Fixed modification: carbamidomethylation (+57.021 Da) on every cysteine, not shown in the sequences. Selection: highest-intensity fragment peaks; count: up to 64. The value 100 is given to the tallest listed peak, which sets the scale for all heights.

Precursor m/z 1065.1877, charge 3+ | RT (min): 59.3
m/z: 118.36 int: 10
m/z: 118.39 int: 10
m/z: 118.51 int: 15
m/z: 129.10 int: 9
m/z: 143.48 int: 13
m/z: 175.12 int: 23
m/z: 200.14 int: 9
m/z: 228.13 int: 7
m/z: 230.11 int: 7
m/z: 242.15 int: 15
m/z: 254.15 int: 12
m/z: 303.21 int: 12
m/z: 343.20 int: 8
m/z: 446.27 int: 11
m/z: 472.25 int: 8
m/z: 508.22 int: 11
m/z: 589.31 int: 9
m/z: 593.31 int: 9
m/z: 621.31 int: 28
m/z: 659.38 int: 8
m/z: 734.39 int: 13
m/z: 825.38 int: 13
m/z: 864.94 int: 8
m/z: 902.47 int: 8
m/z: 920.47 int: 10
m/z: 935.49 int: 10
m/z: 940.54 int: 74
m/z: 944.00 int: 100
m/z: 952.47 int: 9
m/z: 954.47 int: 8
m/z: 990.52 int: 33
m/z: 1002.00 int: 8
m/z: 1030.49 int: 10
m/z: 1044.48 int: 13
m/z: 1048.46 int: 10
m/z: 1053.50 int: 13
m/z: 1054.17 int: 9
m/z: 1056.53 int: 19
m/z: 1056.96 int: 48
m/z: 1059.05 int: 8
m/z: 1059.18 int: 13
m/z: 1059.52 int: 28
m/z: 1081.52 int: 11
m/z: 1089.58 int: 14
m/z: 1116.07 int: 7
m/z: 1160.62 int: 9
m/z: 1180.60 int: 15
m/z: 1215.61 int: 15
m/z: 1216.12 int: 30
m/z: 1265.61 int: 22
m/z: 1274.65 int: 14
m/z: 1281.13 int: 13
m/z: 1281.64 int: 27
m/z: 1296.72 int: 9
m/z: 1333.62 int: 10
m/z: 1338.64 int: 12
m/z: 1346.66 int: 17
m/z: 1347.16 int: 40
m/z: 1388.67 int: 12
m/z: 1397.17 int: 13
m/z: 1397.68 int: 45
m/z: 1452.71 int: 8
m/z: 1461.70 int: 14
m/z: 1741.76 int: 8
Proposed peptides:
* GTLQTMMAENIRDNTELN[+0.9840]AVTTELQDRK [35%]
* GTLQTMMAENIRDN[+0.9840]TELNAVTTELQDRK [25%]
* GTLQTMMAEN[+0.9840]IRDNTELNAVTTELQDRK [20%]
Same sequence; the site is what is uncertain.
Measured neutral mass: 3192.541 Da
Assignments (top candidate):
m/z: 118.36 int: 10 ann: unknown
m/z: 118.39 int: 10 ann: unknown
m/z: 118.51 int: 15 ann: unknown
m/z: 129.10 int: 9 ann: y1-H2O
m/z: 143.48 int: 13 ann: unknown
m/z: 175.12 int: 23 ann: unknown
m/z: 200.14 int: 9 ann: unknown
m/z: 228.13 int: 7 ann: unknown
m/z: 230.11 int: 7 ann: unknown
m/z: 242.15 int: 15 ann: unknown
m/z: 254.15 int: 12 ann: b3-H2O
m/z: 303.21 int: 12 ann: y2
m/z: 343.20 int: 8 ann: unknown
m/z: 446.27 int: 11 ann: unknown
m/z: 472.25 int: 8 ann: unknown
m/z: 508.22 int: 11 ann: unknown
m/z: 589.31 int: 9 ann: unknown
m/z: 593.31 int: 9 ann: unknown
m/z: 621.31 int: 28 ann: unknown
m/z: 659.38 int: 8 ann: y5
m/z: 734.39 int: 13 ann: unknown
m/z: 825.38 int: 13 ann: unknown
m/z: 864.94 int: 8 ann: unknown
m/z: 902.47 int: 8 ann: unknown
m/z: 920.47 int: 10 ann: unknown
m/z: 935.49 int: 10 ann: unknown
m/z: 940.54 int: 74 ann: unknown
m/z: 944.00 int: 100 ann: unknown
m/z: 952.47 int: 9 ann: unknown
m/z: 954.47 int: 8 ann: unknown
m/z: 990.52 int: 33 ann: y8
m/z: 1002.00 int: 8 ann: unknown
m/z: 1030.49 int: 10 ann: unknown
m/z: 1044.48 int: 13 ann: b19-NH3²⁺
m/z: 1048.46 int: 10 ann: unknown
m/z: 1053.50 int: 13 ann: unknown
m/z: 1054.17 int: 9 ann: unknown
m/z: 1056.53 int: 19 ann: unknown
m/z: 1056.96 int: 48 ann: unknown
m/z: 1059.05 int: 8 ann: y18²⁺
m/z: 1059.18 int: 13 ann: precursor-H2O³⁺
m/z: 1059.52 int: 28 ann: precursor-NH3³⁺
m/z: 1081.52 int: 11 ann: unknown
m/z: 1089.58 int: 14 ann: y9
m/z: 1116.07 int: 7 ann: y19²⁺
m/z: 1160.62 int: 9 ann: y10
m/z: 1180.60 int: 15 ann: y20²⁺
m/z: 1215.61 int: 15 ann: unknown
m/z: 1216.12 int: 30 ann: y21²⁺
m/z: 1265.61 int: 22 ann: unknown
m/z: 1274.65 int: 14 ann: unknown
m/z: 1281.13 int: 13 ann: unknown
m/z: 1281.64 int: 27 ann: y22²⁺
m/z: 1296.72 int: 9 ann: unknown
m/z: 1333.62 int: 10 ann: unknown
m/z: 1338.64 int: 12 ann: y23-NH3²⁺
m/z: 1346.66 int: 17 ann: b12
m/z: 1347.16 int: 40 ann: y23²⁺
m/z: 1388.67 int: 12 ann: b25²⁺
m/z: 1397.17 int: 13 ann: unknown
m/z: 1397.68 int: 45 ann: y24²⁺
m/z: 1452.71 int: 8 ann: y25-H2O²⁺
m/z: 1461.70 int: 14 ann: b13
m/z: 1741.76 int: 8 ann: unknown

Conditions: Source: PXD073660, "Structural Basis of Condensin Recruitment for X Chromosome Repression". Source species: Caenorhabditis elegans. The sample: treatment: BS3 cross-linking; dose: 0.5 mM BS3; extract: in-gel trypsin digest of cross-linked bands. Protease for the digest: trypsin. MS instrument: Orbitrap Ascend.